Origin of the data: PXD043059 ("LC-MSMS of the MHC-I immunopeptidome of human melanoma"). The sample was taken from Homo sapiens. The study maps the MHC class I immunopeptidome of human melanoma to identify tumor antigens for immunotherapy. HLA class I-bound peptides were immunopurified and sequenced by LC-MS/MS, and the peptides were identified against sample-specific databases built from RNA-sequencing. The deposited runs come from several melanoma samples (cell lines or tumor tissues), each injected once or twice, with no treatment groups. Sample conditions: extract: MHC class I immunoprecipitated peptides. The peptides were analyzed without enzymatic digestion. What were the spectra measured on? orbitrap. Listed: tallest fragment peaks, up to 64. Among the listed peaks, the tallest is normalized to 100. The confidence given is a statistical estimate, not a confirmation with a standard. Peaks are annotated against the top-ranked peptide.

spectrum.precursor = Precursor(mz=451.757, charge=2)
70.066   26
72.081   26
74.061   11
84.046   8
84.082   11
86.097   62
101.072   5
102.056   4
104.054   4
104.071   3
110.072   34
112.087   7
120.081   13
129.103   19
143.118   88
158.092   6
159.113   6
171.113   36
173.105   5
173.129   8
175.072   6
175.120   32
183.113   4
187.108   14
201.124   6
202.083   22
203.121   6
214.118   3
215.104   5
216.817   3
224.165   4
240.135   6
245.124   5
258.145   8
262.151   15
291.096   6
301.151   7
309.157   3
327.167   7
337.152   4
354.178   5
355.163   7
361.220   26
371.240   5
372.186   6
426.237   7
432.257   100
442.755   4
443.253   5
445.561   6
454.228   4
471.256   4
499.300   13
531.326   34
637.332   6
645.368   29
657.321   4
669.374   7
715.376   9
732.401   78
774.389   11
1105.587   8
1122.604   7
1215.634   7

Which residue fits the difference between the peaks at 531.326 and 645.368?
The distance between the peaks is 114.042, which fits the residue mass of asparagine (N), 114.043.

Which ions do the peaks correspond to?
imm(V) 72.08; imm(L/I) 86.10; imm(R-NH3) 112.09; a2+ 143.12; y1-NH3+ 158.09; int(VS-CO) 159.11; b2+ 171.11; int(LS-CO) 173.13; y1+ 175.12; int(LS-H2O) 183.11; int(VS) 187.11; int(LS) 201.12; int(SN) 202.08; int(NV) 214.12; b3-H2O+ 240.14; y2-NH3+ 245.12; b3+ 258.15; y2+ 262.15; int(SNV) 301.15; b4-H2O+ 354.18; b4-NH3+ 355.16; y3+ 361.22; b4+ 372.19; y4+ 432.26; precursor-H2O++ 442.76; b5-NH3+ 454.23; b5+ 471.26; y5+ 531.33; y6+ 645.37; y7-NH3+ 715.38; y7+ 732.40

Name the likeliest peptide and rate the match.
GLSNVAVSR
P(correct): 99%

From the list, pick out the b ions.
b2, b3, b4 and b5.